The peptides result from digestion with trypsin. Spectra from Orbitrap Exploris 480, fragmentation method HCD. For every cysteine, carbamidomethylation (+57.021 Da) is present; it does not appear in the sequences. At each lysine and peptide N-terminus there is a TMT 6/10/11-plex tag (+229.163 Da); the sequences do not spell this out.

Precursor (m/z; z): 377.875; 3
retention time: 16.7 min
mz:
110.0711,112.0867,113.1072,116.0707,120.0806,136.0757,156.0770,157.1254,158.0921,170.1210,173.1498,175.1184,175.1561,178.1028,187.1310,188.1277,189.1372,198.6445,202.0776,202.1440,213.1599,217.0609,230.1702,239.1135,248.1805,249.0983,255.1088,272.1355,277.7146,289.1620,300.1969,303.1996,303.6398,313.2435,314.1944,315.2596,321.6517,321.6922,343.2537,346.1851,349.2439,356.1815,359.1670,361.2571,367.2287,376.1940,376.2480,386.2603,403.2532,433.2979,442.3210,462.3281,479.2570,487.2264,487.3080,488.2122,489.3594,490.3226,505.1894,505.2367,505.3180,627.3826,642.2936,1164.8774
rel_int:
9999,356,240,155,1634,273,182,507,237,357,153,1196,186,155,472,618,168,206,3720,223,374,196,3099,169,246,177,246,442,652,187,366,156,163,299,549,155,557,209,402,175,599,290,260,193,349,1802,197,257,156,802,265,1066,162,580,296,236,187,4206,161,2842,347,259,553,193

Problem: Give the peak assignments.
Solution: 175.1184 (y1), 289.1620 (y2), 376.1940 (y3), 505.2367 (y4), 642.2936 (y5), 321.6517 (y5(2+)), 490.3226 (b2), 627.3826 (b3), 314.1944 (b3(2+)), 479.2570 (b6(2+)), 158.0921 (y1-NH3), 272.1355 (y2-NH3), 359.1670 (y3-NH3), 487.2264 (y4-H2O), 488.2122 (y4-NH3), 349.2439 (a1), 462.3281 (a2), 110.0711 (immonium H), 112.0867 (immonium R-NH3), 120.0806 (immonium F), 230.1702 (cleaved tag)

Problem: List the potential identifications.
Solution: {"FLHESNR": "very likely, 95%"}

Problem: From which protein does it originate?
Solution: 3-phosphoglycerate dehydrogenase (EG352_01610, A0A1Z3W001, Chryseobacterium indologenes), residues 115 to 121 (not unique: other genes encoding it, 5).

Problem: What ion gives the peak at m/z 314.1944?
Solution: Peak m/z 314.1944 -> b3(2+): the first 3 residues (FLH), charge 2+.

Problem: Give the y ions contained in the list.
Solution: y1, y2, y3, y4 and y5.